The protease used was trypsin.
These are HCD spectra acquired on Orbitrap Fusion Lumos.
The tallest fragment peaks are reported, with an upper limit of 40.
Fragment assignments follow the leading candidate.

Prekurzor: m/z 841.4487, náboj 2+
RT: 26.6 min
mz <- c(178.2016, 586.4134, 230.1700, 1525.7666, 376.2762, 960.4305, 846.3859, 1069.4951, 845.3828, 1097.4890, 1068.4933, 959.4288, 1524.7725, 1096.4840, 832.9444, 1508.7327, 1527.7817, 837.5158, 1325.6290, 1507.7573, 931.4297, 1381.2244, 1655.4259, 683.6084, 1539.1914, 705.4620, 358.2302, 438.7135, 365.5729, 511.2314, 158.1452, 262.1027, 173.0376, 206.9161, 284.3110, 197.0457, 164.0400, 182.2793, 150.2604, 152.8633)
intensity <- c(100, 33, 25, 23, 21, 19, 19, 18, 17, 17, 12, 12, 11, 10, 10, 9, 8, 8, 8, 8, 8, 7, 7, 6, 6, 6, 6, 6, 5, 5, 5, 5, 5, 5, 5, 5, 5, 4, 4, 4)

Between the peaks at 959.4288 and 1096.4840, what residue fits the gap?
The difference is 137.0552, which corresponds to histidine (H), residue mass 137.0589.

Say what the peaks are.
{"y1 +K(+229.16)": 376.2762, "y3 +PL": 586.4134, "y5 +NH": 837.5158, "b2 +(+229.16)-GA": 358.2302, "b6": 845.3828, "b7 +N": 959.4288, "b8 +H": 1096.4840, "y4-18": 705.4620, "a7": 931.4297, "a8": 1068.4933, "prec-17^2": 832.9444, "intact tag": 230.1700, "b6 isotope": 846.3859}

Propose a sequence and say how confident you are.
* (+229.16)-GAQEDDNHPLK(+229.16): 0.98

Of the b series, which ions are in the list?
b2, b6, b7 and b8.

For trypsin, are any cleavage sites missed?
None present.